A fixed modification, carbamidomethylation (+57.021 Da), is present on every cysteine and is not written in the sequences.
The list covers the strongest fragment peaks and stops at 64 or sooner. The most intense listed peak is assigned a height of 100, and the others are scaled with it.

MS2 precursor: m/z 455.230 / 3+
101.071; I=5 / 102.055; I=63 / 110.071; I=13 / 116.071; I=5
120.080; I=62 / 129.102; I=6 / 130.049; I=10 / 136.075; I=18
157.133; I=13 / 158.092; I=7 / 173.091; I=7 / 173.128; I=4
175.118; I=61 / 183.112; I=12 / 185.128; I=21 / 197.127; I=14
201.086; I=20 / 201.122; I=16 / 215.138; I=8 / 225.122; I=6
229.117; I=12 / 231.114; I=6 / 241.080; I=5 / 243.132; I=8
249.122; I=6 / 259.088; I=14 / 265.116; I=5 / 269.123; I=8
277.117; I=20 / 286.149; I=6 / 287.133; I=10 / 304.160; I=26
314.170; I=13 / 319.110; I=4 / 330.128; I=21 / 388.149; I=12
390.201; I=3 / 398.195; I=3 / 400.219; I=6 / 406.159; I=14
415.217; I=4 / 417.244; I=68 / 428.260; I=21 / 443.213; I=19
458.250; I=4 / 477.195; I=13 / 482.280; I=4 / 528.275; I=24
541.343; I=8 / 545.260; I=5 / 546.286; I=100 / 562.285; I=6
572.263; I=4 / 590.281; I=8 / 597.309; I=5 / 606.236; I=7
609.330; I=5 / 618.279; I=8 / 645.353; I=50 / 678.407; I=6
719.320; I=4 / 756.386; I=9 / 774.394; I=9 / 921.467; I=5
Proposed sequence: IAEEFEVELER
ID confidence: 0.99
Calculated monoisotopic mass: 1362.6667 Da; Neutral mass: 1362.668 Da
Identified fragments: 175.118 y1 | 304.160 y2 | 417.244 y3 | 546.286 y4 | 645.353 y5 | 774.394 y6 | 921.467 y7 | 185.128 b2 | 314.170 b3 | 443.213 b4 | 590.281 b5 | 719.320 b6 | 158.092 y1-17 | 286.149 y2-18 | 287.133 y2-17 | 400.219 y3-17 | 528.275 y4-18 | 756.386 y6-18 | 157.133 a2 | 415.217 a4 | 562.285 a5 | 173.091 internal AE-28 | 201.086 internal AE | 201.122 internal EV-28 | 215.138 internal EL-28 | 225.122 internal EL-18 | 229.117 internal EV | 243.132 internal EL | 249.122 internal EF-28 | 277.117 internal EF | 330.128 internal AEE | 388.149 internal EEF-18 | 406.159 internal EEF | 477.195 internal AEEF | 102.055 E immonium | 120.080 F immonium

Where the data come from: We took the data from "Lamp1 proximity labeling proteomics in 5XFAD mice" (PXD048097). Sample source (organism): Mus musculus. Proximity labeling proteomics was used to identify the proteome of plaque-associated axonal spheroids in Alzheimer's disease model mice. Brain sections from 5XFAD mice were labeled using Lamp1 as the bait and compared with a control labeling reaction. Recorded for this sample: treatment: proximity labeling with Lamp1 bait. The proteins underwent trypsin digestion. Note that the data were acquired on Q Exactive with HCD fragmentation.